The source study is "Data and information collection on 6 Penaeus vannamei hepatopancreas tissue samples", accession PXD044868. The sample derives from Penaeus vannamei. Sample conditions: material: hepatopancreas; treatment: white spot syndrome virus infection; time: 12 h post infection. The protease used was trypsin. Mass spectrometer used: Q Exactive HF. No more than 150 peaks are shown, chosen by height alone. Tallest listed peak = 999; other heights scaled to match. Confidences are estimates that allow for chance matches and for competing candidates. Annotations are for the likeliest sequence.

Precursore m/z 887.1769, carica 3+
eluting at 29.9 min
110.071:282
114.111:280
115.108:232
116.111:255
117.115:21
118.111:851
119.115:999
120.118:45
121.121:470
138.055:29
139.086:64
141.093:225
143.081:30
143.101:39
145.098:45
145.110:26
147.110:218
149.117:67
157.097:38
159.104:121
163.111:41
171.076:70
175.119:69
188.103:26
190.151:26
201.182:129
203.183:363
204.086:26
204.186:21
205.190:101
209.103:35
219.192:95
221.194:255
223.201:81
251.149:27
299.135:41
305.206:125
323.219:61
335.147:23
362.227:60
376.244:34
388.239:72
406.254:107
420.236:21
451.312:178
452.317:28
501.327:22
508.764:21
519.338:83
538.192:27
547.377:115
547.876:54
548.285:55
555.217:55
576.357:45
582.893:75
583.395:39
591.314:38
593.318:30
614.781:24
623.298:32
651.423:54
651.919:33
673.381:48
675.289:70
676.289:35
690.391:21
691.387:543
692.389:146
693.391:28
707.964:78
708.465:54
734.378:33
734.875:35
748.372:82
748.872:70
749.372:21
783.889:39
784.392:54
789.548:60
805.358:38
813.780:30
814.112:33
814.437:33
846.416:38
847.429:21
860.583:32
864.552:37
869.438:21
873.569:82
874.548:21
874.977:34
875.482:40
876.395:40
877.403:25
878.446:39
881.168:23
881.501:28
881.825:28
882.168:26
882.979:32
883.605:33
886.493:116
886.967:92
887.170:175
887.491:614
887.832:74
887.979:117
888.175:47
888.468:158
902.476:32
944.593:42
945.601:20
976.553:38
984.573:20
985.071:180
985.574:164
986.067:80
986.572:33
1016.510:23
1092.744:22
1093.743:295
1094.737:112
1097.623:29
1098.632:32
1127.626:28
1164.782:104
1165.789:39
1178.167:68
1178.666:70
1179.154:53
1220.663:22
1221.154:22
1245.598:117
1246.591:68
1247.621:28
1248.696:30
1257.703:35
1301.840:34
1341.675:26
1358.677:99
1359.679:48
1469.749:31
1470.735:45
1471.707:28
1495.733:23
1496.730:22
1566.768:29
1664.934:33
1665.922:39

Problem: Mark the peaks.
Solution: 451.312 is y1 +K(+304.21); 883.605 is y2 +K(+304.21); 1093.743 is y4 +PI; 547.377 is y4 2+; 1164.782 is y5 +A; 582.893 is y5 2+; 1301.840 is y6 +H; 651.423 is y6 2+; 707.964 is y7 2+ +L; 985.071 is y12 2+; 1127.626 is y15 2+ +LGD; 406.254 is b1 +(+304.21)-T; 519.338 is b2 +L; 576.357 is b3 +G; 691.387 is b4 +D; 902.476 is b6 +PN; 1016.510 is b7 +N; 1245.598 is b9 +ND; 1358.677 is b10 +L; 1495.733 is b11 +H; 748.372 is b11 2+; 1566.768 is b12 +A; 783.889 is b12 2+; 976.553 is y12-NH3 2+; 501.327 is b2-H2O; 673.381 is b4-H2O; 881.168 is precursor-H2O 3+; 887.170 is precursor 3+; 209.103 is internal HA; 251.149 is internal LH; 110.071 is H immonium; 114.111 is reporter ion; 115.108 is reporter ion; 116.111 is reporter ion; 117.115 is reporter ion; 118.111 is reporter ion; 119.115 is reporter ion; 120.118 is reporter ion; 121.121 is reporter ion; 452.317 is y1 13C; 547.876 is y4 2+ 13C; 583.395 is y5 2+ 13C; 651.919 is y6 2+ 13C; 692.389 is b4 13C; 693.391 is b4 13C2; 708.465 is y7 2+ 13C; 748.872 is b11 2+ 13C; 749.372 is b11 2+ 13C2; 784.392 is b12 2+ 13C; 881.501 is precursor-H2O 3+ 13C; 985.574 is y12 2+ 13C; 986.067 is y12 2+ 13C2; 986.572 is y12 2+ 13C3; 1094.737 is y4 13C; 1165.789 is y5 13C; 1246.591 is b9 13C; 1359.679 is b10 13C; 1496.730 is b11 13C

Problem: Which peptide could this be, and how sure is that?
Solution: (+304.21)-TLGDPNNNDLHAPIK(+304.21)K(+304.21) (near certain, 99%)

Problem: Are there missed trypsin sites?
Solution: The enzyme failed to cut after K15, giving a count of 1.